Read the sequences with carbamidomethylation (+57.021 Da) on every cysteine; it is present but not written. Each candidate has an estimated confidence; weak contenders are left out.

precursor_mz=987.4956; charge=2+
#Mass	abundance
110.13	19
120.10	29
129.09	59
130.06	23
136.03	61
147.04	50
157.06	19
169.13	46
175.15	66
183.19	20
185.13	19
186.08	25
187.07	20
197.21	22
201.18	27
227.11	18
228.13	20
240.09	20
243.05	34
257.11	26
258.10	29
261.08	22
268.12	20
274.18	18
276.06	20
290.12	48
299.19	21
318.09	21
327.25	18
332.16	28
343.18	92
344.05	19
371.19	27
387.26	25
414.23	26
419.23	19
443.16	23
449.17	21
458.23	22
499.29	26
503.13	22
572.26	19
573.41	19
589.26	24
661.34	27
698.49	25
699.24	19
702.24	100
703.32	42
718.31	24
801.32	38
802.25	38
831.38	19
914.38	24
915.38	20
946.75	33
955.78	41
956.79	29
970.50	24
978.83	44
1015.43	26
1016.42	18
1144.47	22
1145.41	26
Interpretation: LEQQFAIETIVPEADDR
Estimated confidence: 99%
Runners-up: n/a
Modified residues: none
Formula: C86H136N22O31
Mass error: +1.2 ppm
Explained intensity: 36%
Backbone bonds with an ion: 10 of 16
Residues whose order the peaks leave open: L1-E2, F5-I7, P12-D15
Matched peaks:
120.10	Imm-F
157.06	y1-18
175.15	y1
243.05	b2
290.12	y2
343.18	a3
371.19	b3
458.23	y4-18 or y8^2+
499.29	b4
702.24	y6
703.32	y6 iso1
801.32	y7
914.38	y8
978.83	parent-18^2+
1015.43	y9
1016.42	y9 iso1
1144.47	y10

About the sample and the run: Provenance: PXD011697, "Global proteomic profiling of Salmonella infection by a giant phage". Source species: Salmonella phage SPN3US. Experimental condition: material: cells; medium: M9CA medium with glucose. Protease used: trypsin. Spectrometer: Orbitrap Fusion Lumos. Fragment masses are of low resolution, good to about 0.5 m/z.